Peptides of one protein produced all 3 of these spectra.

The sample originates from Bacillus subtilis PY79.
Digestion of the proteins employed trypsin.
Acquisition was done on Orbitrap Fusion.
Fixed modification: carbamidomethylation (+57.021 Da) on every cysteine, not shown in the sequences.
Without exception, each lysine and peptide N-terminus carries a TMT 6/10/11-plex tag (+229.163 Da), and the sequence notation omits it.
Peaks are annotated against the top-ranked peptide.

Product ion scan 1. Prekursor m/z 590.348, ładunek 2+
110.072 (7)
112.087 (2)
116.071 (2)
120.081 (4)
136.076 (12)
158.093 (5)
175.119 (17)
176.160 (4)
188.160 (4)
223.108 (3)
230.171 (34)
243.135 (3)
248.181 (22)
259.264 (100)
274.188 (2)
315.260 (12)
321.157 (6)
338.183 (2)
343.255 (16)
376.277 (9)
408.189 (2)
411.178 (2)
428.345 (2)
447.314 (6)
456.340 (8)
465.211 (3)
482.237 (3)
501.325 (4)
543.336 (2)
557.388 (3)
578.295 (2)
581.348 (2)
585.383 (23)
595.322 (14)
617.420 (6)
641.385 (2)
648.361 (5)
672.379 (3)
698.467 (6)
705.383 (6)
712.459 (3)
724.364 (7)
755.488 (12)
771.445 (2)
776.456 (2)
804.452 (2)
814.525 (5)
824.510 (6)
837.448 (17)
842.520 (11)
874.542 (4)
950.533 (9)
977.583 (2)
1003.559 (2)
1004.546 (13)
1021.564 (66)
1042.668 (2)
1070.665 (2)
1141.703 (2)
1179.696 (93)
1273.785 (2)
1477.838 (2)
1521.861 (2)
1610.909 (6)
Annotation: [(175.12, "y(1) +R"), (338.18, "y(2) +Y"), (482.24, "y(4) +GS"), (595.32, "y(5) +I"), (724.36, "y(6) +E"), (837.45, "y(7) +I"), (343.26, "b(1) +L"), (456.34, "b(2) +I"), (585.38, "b(3) +E"), (698.47, "b(4) +I"), (755.49, "b(5) +G"), (842.52, "b(6) +S"), (158.09, "y(1)-NH3"), (321.16, "y(2)-NH3"), (408.19, "y(3)-NH3"), (465.21, "y(4)-NH3"), (578.30, "y(5)-NH3"), (824.51, "b(6)-H2O"), (315.26, "a(1)"), (428.35, "a(2)"), (557.39, "a(3)"), (814.53, "a(6)"), (581.35, "precursor-H2O^2"), (1179.70, "precursor"), (112.09, "Imm-R-NH3"), (136.08, "Imm-Y"), (230.17, "cleaved tag")]
Best candidate: LIEIGSYR
Match confidence: 99%
Other contenders: none found

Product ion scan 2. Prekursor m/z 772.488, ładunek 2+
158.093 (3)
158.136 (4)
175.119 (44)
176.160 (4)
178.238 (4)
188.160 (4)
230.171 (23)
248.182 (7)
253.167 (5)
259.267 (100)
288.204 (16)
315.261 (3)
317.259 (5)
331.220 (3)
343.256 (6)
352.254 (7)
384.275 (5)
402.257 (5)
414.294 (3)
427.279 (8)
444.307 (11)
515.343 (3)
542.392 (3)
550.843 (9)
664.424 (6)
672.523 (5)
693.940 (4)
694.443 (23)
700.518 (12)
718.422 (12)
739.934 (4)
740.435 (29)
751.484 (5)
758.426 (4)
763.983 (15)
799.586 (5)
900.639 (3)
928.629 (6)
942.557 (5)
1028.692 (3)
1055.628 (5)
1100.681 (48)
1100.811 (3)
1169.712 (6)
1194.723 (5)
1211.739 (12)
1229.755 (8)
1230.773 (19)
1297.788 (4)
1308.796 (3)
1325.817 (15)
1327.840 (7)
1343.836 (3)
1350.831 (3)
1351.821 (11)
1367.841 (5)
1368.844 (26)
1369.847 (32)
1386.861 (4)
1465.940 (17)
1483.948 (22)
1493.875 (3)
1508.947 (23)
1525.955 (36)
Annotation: [(175.12, "y(1) +R"), (331.22, "y(2) +R"), (444.31, "y(3) +L"), (343.26, "b(1) +L"), (700.52, "b(2) +K"), (799.59, "b(3) +V"), (928.63, "b(4) +E"), (1100.68, "b(6) +GD"), (550.84, "b(6)^2"), (158.09, "y(1)-NH3"), (427.28, "y(3)-NH3"), (315.26, "a(1)"), (672.52, "a(2)"), (900.64, "a(4)"), (763.98, "precursor-NH3^2"), (230.17, "cleaved tag")]
Best candidate: LKVEGDLRR
Match confidence: 99%
Other contenders: none found

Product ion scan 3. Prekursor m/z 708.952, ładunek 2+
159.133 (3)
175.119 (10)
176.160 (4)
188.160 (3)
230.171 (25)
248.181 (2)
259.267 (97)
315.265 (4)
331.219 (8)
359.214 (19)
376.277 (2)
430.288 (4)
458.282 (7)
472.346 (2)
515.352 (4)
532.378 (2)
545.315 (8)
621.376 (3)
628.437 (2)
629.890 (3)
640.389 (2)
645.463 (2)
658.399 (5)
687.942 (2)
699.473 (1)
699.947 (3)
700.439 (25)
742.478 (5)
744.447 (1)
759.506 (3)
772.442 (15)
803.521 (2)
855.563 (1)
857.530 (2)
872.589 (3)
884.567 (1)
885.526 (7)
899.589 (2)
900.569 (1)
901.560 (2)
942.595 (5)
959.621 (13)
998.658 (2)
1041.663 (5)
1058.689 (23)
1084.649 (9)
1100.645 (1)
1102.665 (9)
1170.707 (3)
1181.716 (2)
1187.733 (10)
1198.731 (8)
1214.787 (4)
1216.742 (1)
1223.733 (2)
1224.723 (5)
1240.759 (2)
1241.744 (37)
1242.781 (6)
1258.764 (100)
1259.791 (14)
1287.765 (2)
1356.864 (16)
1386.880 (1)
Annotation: [(175.12, "y(1) +R"), (532.38, "y(2) +K"), (645.46, "y(3) +I"), (759.51, "y(4) +N"), (872.59, "y(5) +L"), (959.62, "y(6) +S"), (1058.69, "y(7) +V"), (359.21, "b(1) +E"), (458.28, "b(2) +V"), (545.32, "b(3) +S"), (658.40, "b(4) +L"), (772.44, "b(5) +N"), (885.53, "b(6) +I"), (1242.78, "b(7) +K"), (515.35, "y(2)-NH3"), (628.44, "y(3)-NH3"), (742.48, "y(4)-NH3"), (855.56, "y(5)-NH3"), (942.60, "y(6)-NH3"), (1041.66, "y(7)-NH3"), (640.39, "b(4)-H2O"), (331.22, "a(1)"), (430.29, "a(2)"), (744.45, "a(5)"), (857.53, "a(6)"), (1214.79, "a(7)"), (699.95, "precursor-H2O^2"), (700.44, "precursor-NH3^2"), (230.17, "cleaved tag")]
Best candidate: EVSLNIKR
Match confidence: 99%
Other contenders: none found

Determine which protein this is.
Small ribosomal subunit protein uS13 (rpsM, P20282).

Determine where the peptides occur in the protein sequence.
LKVEGDLRR (63-71), EVSLNIKR (72-79), LIEIGSYR (80-87).

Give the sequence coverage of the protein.
The peptides cover 25 of the 121 residues, i.e. 21%.